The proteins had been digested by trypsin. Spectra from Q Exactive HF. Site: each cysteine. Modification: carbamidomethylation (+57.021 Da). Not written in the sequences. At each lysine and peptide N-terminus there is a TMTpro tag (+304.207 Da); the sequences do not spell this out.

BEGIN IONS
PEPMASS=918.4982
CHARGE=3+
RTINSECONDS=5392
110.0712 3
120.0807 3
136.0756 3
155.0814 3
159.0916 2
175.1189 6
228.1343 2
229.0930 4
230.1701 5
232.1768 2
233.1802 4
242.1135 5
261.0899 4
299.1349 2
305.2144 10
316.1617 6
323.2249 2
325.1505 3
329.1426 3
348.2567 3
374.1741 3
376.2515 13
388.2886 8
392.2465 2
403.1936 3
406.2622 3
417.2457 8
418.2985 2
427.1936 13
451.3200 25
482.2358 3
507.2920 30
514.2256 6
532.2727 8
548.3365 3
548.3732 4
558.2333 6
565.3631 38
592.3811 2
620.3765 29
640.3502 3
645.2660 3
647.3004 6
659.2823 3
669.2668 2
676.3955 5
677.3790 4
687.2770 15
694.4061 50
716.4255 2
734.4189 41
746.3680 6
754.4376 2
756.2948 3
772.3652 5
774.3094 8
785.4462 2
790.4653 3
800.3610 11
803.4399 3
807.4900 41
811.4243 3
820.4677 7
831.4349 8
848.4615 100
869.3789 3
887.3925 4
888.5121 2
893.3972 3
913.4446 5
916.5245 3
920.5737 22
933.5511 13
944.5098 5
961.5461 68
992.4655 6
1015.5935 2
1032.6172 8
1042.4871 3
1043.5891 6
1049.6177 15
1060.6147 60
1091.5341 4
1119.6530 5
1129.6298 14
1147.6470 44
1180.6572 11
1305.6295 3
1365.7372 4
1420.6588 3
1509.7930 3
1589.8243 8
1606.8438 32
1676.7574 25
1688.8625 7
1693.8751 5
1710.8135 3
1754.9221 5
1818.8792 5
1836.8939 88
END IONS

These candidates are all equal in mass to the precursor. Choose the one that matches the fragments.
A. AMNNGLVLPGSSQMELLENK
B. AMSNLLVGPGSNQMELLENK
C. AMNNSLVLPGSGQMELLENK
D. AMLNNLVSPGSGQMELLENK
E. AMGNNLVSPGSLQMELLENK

Selected: D, AMLNNLVSPGSGQMELLENK.

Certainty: confident
Identified fragments: 848.4615 = b5, 961.5461 = b6, 1060.6147 = b7, 694.4061 = y3, 1147.6470 = b8, 807.4900 = y4, 734.4189 = b4, 565.3631 = y2, 1606.8438 = y12, 507.2920 = b2, 620.3765 = b3, 451.3200 = y1, 920.5737 = y5, 1049.6177 = y6, 1129.6298 = b8-H2O, 933.5511 = a6, 376.2515 = b1, 427.1936 = internal-PGSGQ, 1180.6572 = y7, 305.2144 = whole tag, 1589.8243 = y12-NH3, 831.4349 = b5-NH3, 1032.6172 = a7, 820.4677 = a5, 1043.5891 = b7-NH3, 558.2333 = internal-PGSGQM, 1119.6530 = a8, 242.1135 = internal-SPG, 676.3955 = y3-H2O, 1693.8751 = y13, 229.0930 = internal-NN, 1365.7372 = y9, 261.0899 = internal-ME, 677.3790 = y3-NH3, 348.2567 = a1, 155.0814 = internal-PG, 374.1741 = internal-MEL, 548.3365 = y2-NH3, 790.4653 = y4-NH3, 1509.7930 = y11, 592.3811 = a3, 228.1343 = internal-LN, 299.1349 = internal-PGSG